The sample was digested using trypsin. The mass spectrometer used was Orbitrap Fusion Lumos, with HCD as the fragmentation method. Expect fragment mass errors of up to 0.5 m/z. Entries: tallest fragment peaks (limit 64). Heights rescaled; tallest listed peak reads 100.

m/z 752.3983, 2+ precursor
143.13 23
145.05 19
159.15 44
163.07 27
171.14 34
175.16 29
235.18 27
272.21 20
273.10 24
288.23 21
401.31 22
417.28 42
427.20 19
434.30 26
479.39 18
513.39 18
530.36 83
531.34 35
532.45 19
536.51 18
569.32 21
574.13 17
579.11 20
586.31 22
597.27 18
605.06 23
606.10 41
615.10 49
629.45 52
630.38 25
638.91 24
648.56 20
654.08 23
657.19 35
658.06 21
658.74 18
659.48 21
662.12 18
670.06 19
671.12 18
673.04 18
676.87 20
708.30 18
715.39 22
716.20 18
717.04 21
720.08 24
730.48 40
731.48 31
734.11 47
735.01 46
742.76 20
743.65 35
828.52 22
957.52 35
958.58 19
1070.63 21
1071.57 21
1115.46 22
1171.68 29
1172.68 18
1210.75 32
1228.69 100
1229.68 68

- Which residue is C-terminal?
  Serine [S].

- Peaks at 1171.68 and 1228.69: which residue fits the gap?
  Here the gap is 57.01, a match for glycine (G) with its residue mass of 57.02.

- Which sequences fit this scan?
  IKEEGTGIELTGIGS (0.99)

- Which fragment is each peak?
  {"b12": 1228.69, "b12 isotope": 1229.68, "b12++": 615.10, "b9": 957.52, "p-H2O++": 743.65, "b12-H2O": 1210.75, "b11": 1171.68, "y2": 163.07, "y5": 434.30, "b8": 828.52, "b11++": 586.31, "b7": 715.39, "b10": 1070.63, "b9 isotope": 958.58, "b9++": 479.39, "b11 isotope": 1172.68}